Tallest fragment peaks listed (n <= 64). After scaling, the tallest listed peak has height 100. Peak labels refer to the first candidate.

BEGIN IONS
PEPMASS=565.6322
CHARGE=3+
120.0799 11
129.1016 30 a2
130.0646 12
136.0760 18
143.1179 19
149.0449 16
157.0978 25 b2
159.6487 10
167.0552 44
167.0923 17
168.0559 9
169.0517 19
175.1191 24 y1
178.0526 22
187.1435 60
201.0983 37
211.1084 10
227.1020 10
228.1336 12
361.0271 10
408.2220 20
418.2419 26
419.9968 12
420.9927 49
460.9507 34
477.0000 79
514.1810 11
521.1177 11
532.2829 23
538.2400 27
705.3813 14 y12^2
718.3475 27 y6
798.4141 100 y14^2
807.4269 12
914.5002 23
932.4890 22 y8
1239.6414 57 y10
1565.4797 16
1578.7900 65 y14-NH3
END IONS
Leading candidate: VGEGIH(+57.02)LTLNENSVR (confidence 0.65)
Precursor neutral mass: 1693.875 Da

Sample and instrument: The sample was sourced from Flavobacterium johnsoniae. Sample details: strain: CJ1827 (streptomycin-resistant derivative of ATCC 17061); material: cell lysate; medium: Casitone Yeast Extract (CYE); extract: anti-GFP co-immunoprecipitation after DSSO cross-linking. The proteins had been digested by trypsin. Measured on Q Exactive Plus. Charge deconvolution was applied to those fragments whose charge was readable.